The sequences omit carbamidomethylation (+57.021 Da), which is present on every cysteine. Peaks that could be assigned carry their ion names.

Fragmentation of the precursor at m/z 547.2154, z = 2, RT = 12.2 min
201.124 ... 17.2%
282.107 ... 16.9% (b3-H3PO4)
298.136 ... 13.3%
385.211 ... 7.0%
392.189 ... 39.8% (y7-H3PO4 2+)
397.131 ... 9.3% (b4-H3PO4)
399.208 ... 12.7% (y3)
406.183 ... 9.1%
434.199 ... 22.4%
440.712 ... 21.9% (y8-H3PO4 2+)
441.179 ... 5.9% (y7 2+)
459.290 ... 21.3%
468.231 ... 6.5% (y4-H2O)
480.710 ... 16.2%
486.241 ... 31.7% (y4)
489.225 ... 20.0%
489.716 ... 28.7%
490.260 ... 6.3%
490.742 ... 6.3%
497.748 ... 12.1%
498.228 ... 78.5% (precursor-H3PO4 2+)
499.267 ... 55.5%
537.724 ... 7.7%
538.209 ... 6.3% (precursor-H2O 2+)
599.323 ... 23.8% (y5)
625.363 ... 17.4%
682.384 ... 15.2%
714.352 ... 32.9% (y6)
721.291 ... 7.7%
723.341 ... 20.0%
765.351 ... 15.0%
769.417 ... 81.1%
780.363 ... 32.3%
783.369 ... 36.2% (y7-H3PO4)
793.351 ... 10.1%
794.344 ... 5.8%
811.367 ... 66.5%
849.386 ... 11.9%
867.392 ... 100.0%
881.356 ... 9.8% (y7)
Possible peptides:
1) DPS(+79.97)DLSHSR (99%)
Molecular formula: C40H65N14O20P
Calculated mass: 1092.4237 Da
Intensity explained: 35%
Species: Homo sapiens
Precursor neutral mass: 1092.416 Da
Stretches of unproven order: D1-P2, H7-R9

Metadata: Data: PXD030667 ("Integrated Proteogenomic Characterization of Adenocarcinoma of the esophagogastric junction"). The material is from Homo sapiens. Peptides were generated by digestion with trypsin. What were the spectra measured on? autoflex.